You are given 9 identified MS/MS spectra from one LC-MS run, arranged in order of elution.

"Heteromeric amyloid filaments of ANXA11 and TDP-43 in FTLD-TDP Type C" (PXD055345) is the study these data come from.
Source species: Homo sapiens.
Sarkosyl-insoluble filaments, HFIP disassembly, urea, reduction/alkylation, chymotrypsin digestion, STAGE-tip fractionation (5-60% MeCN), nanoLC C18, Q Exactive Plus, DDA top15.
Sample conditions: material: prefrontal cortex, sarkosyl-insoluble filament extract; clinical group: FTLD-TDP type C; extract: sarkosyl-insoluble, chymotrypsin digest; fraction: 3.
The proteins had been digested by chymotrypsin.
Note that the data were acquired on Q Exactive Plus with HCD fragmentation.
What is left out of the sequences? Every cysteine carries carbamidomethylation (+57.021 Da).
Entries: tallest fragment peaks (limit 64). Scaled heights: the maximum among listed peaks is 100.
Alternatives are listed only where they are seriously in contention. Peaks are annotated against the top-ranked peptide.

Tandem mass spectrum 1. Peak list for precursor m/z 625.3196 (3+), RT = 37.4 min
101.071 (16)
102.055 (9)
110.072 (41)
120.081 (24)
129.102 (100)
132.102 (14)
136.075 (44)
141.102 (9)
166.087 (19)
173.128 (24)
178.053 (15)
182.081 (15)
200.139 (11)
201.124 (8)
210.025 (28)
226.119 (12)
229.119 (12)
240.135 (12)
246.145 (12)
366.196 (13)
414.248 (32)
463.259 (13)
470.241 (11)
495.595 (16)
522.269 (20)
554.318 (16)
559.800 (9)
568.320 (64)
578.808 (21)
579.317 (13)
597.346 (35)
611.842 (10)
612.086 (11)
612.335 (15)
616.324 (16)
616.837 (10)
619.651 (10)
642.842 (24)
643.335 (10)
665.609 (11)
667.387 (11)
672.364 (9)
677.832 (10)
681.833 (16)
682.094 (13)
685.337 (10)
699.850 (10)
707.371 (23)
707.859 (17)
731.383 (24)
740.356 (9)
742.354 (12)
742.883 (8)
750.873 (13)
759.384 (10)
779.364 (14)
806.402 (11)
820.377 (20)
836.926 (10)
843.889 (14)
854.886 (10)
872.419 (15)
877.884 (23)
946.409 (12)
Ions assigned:
y1 +L: 132.102
y2 +N: 246.145
b6: 731.383
b6^2: 366.196
b9^2 +PQS: 522.269
b10^2 +I: 578.808
b11^2 +Q: 642.842
b12^2 +E: 707.371
b13^2 +S: 750.873
y2-NH3: 229.119
y15-NH3^2: 872.419
b6-CH4SO: 667.387
b8-NH3^2: 470.241
b13-NH3^2: 742.354
b14-NH3^2: 806.402
precursor-NH3^3: 619.651
imm Q: 101.071
imm E: 102.055
Leading candidate: LRKM(ox)ADPQSIQESQNL - 0.99
Mods: oxidation on M4 | Bond coverage: 8 of 15

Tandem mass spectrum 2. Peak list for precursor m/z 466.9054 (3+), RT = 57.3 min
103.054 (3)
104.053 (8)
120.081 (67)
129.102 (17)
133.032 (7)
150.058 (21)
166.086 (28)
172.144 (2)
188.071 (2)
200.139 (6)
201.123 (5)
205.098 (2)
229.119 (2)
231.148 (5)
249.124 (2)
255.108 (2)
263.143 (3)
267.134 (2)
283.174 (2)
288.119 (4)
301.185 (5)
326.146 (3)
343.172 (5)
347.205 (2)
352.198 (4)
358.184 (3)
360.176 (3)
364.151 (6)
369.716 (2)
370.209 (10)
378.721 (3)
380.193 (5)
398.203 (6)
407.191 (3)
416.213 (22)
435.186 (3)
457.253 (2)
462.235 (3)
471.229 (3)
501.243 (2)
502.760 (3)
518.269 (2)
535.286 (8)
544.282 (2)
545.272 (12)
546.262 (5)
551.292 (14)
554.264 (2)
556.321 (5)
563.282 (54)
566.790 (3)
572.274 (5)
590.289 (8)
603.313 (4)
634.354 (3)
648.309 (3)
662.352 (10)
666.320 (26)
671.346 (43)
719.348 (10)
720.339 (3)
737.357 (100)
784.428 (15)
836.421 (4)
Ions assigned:
y1 +F: 166.086
y2 +T: 267.134
y5 +RAG: 551.292
y6 +D: 666.320
y7 +A: 737.357
y8 +V: 836.421
b2 +KA: 200.139
b3 +T: 301.185
b4 +D: 416.213
b5 +F: 563.282
b6 +V: 662.352
b9^2 +ADR: 502.760
b11^2 +AG: 566.790
y2-H2O: 249.124
y6-H2O: 648.309
y7-H2O: 719.348
y7-H2O^2: 360.176
b3-H2O: 283.174
b4-H2O: 398.203
b5-H2O: 545.272
a2: 172.144
a5: 535.286
a6: 634.354
internal ATD: 288.119
internal ADR: 343.172
internal TDF: 364.151
internal ATDF: 435.186
imm F: 120.081
Leading candidate: KATDFVADRAGTF - 0.99
Mods: none | Bond coverage: 10 of 12

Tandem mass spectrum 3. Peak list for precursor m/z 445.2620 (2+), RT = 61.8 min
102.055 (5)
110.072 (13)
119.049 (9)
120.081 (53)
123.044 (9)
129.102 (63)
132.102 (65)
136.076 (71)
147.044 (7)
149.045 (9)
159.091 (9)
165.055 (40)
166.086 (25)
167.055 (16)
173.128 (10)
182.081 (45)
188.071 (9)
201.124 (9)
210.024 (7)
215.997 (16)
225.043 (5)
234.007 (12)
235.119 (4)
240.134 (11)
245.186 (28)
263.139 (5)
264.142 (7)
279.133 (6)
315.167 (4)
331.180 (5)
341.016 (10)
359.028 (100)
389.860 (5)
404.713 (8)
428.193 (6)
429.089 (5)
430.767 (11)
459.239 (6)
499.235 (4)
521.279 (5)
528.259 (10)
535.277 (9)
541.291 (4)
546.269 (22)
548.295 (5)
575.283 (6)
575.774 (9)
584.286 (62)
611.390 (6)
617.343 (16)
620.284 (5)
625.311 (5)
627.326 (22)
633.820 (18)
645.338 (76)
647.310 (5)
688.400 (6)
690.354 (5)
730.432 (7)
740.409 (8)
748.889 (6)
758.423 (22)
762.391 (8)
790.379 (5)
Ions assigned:
y1 +L: 132.102
y2 +L: 245.186
b3 +KAM: 331.180
b5 +AG: 459.239
b6 +S: 546.269
b7 +V: 645.338
b8 +L: 758.423
b6-H2O: 528.259
b7-H2O: 627.326
b8-H2O: 740.409
a7: 617.343
a8: 730.432
internal AGSV: 315.167
Leading candidate: KAMAGSVLL - 0.99
Mods: none | Bond coverage: 5 of 8

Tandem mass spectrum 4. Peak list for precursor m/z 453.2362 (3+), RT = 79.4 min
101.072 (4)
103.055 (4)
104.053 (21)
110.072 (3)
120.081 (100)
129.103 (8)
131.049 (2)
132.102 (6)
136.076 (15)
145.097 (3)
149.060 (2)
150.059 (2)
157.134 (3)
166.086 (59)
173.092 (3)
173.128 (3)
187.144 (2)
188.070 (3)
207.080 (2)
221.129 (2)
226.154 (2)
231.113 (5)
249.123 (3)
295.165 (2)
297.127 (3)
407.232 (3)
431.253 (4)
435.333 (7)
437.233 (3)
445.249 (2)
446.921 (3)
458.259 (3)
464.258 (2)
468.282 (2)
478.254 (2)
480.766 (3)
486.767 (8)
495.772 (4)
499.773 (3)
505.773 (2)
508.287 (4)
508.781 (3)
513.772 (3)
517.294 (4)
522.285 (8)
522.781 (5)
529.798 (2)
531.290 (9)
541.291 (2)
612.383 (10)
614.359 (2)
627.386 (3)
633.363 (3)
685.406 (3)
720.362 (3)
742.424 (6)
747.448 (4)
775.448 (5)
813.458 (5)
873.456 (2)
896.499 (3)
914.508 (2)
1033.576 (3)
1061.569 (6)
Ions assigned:
y1 +F: 166.086
y2 +M: 297.127
b5: 614.359
b6 +Q: 742.424
b7^2 +F: 445.249
b8^2 +T: 495.772
b9 +A: 1061.569
b9^2: 531.290
b8-H2O^2: 486.767
b9-H2O^2: 522.285
b9-NH3^2: 522.781
a9: 1033.576
internal TA-CO: 145.097
internal TA: 173.092
internal FT-CO: 221.129
internal FT-H2O: 231.113
internal FT: 249.123
imm Q: 101.072
imm M: 104.053
imm F: 120.081
Leading candidate: KRISEQFTAMF - 0.99
Mods: none | Bond coverage: 6 of 10

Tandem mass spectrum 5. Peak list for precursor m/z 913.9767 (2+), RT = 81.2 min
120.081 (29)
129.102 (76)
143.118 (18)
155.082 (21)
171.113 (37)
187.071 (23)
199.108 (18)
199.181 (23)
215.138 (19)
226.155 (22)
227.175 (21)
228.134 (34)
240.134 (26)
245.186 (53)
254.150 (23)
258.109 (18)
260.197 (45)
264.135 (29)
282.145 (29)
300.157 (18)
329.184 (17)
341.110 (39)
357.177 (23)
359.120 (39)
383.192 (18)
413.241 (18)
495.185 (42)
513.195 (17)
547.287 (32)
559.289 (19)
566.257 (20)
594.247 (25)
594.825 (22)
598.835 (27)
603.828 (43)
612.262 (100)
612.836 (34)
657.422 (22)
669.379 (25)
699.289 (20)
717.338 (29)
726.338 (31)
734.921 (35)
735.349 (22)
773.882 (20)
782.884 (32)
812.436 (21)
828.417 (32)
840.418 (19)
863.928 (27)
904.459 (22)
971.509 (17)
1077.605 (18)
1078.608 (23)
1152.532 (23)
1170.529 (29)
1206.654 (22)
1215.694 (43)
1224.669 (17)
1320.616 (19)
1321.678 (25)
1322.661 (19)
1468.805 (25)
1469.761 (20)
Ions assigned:
y2 +LL: 245.186
y6: 657.422
y11: 1215.694
y14^2 +PGV: 734.921
b2 +EG: 187.071
b4 +GD: 359.120
b6 +PG: 513.195
b7 +V: 612.262
b8 +S: 699.289
b12: 1170.529
b15^2 +PTT: 735.349
y2-H2O: 227.175
y16-NH3^2: 812.436
b4-H2O: 341.110
b6-H2O: 495.185
b7-H2O: 594.247
b12-H2O: 1152.532
b15-H2O^2: 726.338
b16-H2O^2: 782.884
internal PGV: 254.150
internal TPT-H2O: 282.145
internal TPT: 300.157
internal PTTI: 413.241
Leading candidate: EGGDPGVSNQKTPTTILL - 0.90
Mods: none | Bond coverage: 8 of 17

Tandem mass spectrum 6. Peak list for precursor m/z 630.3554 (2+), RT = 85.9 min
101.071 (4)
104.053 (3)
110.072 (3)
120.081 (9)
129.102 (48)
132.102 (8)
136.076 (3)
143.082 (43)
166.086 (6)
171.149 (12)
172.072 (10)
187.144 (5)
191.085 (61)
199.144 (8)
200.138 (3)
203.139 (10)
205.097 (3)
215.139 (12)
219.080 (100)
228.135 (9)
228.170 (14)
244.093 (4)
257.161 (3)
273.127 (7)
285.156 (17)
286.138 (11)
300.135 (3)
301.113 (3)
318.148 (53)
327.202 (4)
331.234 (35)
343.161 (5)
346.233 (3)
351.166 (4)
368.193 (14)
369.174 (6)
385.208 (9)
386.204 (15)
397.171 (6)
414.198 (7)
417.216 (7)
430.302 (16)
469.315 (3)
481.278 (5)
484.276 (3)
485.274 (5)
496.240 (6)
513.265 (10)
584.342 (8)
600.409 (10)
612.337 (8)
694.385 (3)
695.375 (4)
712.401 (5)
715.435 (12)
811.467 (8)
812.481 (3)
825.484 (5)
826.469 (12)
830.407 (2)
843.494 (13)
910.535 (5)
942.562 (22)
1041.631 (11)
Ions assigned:
y1 +L: 132.102
y2 +A: 203.139
y3 +K: 331.234
y4 +V: 430.302
y6 +GI: 600.409
y7 +D: 715.435
y8 +Q: 843.494
y9 +V: 942.562
y10 +V: 1041.631
b2 +SM: 219.080
b3 +V: 318.148
b4 +V: 417.216
b8: 830.407
y8-H2O: 825.484
y8-NH3: 826.469
b3-H2O: 300.135
a2: 191.085
internal VV-CO: 171.149
internal VV: 199.144
internal KA: 200.138
internal VQ: 228.135
internal VK: 228.170
internal QD: 244.093
internal DGI: 286.138
internal QDG: 301.113
internal VVQ: 327.202
internal VQD: 343.161
internal DGIV: 385.208
internal QDGI: 414.198
imm Q: 101.071
imm M: 104.053
Leading candidate: SMVVQDGIVKAL - 0.99
Mods: none | Bond coverage: 9 of 11

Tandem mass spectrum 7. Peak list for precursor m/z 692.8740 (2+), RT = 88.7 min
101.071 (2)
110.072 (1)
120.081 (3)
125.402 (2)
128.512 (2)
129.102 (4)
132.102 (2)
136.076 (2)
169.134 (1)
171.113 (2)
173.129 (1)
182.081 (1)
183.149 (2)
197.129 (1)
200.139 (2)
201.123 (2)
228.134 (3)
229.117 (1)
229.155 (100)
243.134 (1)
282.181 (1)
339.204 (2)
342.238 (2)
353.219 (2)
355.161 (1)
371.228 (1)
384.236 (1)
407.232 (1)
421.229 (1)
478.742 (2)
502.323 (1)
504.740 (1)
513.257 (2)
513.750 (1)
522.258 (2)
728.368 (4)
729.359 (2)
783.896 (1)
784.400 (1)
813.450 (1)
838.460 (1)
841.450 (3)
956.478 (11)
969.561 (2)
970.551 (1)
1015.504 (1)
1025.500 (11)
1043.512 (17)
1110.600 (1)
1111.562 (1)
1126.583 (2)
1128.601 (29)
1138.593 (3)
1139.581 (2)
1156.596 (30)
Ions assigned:
y1 +L: 132.102
y2 +P: 229.155
y3 +L: 342.238
b2 +NL: 228.134
b3 +R: 384.236
b6 +ETN: 728.368
b7 +L: 841.450
b7^2: 421.229
b8 +D: 956.478
b8^2: 478.742
b9 +S: 1043.512
b9^2: 522.258
b10 +L: 1156.596
b9-H2O: 1025.500
b9-H2O^2: 513.257
b9-NH3^2: 513.750
b10-H2O: 1138.593
b10-NH3: 1139.581
a2: 200.139
a10: 1128.601
internal SL-CO: 173.129
internal SL: 201.123
internal LD: 229.117
Leading candidate: NLRETNLDSLPL - 0.99
Mods: none | Bond coverage: 8 of 11

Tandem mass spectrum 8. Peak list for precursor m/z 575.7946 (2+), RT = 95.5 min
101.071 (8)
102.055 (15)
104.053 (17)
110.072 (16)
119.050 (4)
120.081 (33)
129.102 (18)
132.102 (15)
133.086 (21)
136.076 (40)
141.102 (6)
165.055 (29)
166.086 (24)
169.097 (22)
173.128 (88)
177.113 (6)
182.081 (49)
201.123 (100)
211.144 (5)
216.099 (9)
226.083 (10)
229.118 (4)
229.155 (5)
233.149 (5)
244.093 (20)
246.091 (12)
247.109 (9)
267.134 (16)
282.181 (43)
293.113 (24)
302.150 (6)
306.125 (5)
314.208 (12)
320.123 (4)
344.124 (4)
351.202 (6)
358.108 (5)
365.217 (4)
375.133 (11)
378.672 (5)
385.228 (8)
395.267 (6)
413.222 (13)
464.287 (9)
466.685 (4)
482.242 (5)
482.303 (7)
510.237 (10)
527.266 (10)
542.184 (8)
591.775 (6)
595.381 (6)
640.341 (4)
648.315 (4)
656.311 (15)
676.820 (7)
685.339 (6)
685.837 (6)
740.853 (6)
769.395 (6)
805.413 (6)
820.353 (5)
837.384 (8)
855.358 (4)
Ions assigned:
y1 +Y: 182.081
y7: 837.384
b2 +TV: 201.123
b3 +L: 314.208
b6 +PAL: 595.381
y2-H2O: 293.113
y7-NH3: 820.353
b5-H2O: 464.287
a2: 173.128
internal PA-CO: 141.102
internal PA: 169.097
internal LP: 211.144
internal NE-CO: 216.099
internal NE-H2O: 226.083
internal NE: 244.093
internal MN: 246.091
internal LPA: 282.181
internal MNE: 375.133
internal LPAL: 395.267
internal PALM: 413.222
internal PALMN: 527.266
internal PALMNE: 656.311
imm E: 102.055
imm M: 104.053
imm Y: 136.076
Leading candidate: TVLPALMNEY - 0.99
Mods: none | Bond coverage: 4 of 9

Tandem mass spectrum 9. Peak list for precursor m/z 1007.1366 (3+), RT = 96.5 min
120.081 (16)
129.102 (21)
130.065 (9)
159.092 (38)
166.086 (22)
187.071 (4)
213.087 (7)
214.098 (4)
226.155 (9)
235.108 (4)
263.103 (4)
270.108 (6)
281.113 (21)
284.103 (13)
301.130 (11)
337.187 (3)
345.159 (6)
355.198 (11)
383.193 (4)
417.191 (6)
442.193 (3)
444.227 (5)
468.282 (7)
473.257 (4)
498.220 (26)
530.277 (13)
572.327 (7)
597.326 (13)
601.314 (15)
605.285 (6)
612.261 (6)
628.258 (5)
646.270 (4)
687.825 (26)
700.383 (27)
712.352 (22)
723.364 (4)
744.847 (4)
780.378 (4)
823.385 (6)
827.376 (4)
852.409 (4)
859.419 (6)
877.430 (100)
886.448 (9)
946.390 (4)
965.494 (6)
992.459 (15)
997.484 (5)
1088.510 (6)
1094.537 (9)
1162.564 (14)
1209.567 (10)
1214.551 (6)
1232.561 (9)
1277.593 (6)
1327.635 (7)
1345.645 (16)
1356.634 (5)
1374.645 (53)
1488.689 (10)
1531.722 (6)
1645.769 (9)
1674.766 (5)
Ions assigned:
y1 +F: 166.086
y2 +D: 281.113
y6: 780.378
y7 +P: 877.430
y8 +D: 992.459
y10 +GI: 1162.564
y11 +D: 1277.593
y12 +P: 1374.645
y12^2: 687.825
y13 +N: 1488.689
y13^2: 744.847
y14 +W: 1674.766
b4: 417.191
b5 +I: 530.277
b6 +A: 601.314
b7 +V: 700.383
b9 +GE: 886.448
b11 +SD: 1088.510
b13 +GS: 1232.561
b14 +I: 1345.645
b15 +W: 1531.722
b16 +N: 1645.769
b16^2: 823.385
y2-H2O: 263.103
y7-H2O: 859.419
y12-H2O: 1356.634
b3-H2O^2: 120.081
b13-H2O: 1214.551
b14-H2O: 1327.635
internal GE: 187.071
internal PD: 213.087
internal PK: 226.155
internal PDG: 270.108
internal WN: 301.130
internal PKE-H2O: 337.187
internal CIA: 345.159
internal PKE: 355.198
internal PDGI: 383.193
internal CIAV: 444.227
internal PKEL: 468.282
internal AKCI: 473.257
internal PDGID: 498.220
internal PKELE: 597.326
internal PKELED: 712.352
imm W: 159.092
Leading candidate: GAKCIAVGESDGSIWNPDGIDPKELEDF - 0.99
Mods: only the fixed ones | Bond coverage: 17 of 27